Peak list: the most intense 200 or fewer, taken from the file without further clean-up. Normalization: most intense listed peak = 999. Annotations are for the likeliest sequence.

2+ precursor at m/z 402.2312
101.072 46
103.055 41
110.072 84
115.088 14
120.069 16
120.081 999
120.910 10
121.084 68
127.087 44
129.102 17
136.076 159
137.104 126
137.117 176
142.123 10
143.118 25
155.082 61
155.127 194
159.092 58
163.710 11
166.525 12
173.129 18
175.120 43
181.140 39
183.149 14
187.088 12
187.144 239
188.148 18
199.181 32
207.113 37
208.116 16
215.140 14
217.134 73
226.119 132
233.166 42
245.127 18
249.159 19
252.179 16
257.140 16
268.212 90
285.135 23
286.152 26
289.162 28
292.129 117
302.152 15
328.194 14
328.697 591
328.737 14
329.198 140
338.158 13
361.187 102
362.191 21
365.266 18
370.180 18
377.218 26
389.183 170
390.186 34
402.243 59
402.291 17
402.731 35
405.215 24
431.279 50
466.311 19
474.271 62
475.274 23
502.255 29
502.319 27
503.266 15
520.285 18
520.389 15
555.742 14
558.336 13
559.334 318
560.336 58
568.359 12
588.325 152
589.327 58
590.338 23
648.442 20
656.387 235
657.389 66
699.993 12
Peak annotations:
- immonium F, 120.08
- immonium F iso1, 121.08
- internal-PG-CO, 127.09
- immonium Y, 136.08
- y1-H2O, 137.12
- internal-PG, 155.08
- y1, 155.13
- a2, 217.13
- internal-PGA, 226.12
- b2, 245.13
- y2, 268.21
- internal-GAY, 292.13
- b3, 302.15
- y6^2+, 328.70
- y6^2+ iso1, 329.20
- internal-PGAY, 389.18
- internal-PGAY iso1, 390.19
- internal-GAYL, 405.22
- y3, 431.28
- y4, 502.32
- y5, 559.33
- y5 iso1, 560.34
- y6, 656.39
- y6 iso1, 657.39
Suggested sequence: FPGAYLK(+8.01)
Probability: 0.99
Close rivals: none
Cleavages seen: 6 of 6
Source protein: Isoleucine--tRNA ligase, cytoplasmic (IARS1, P41252)
Position in protein: 279-285
Species: Homo sapiens
Stretches of unproven order: none

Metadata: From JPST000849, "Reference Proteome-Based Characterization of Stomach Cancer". The sample is from Homo sapiens. Sample details: strain: SNU-1; material: cells; health: stomach cancer; fraction: fraction 7. enzyme=trypsin. Fragmentation: HCD; instrument: Q Exactive.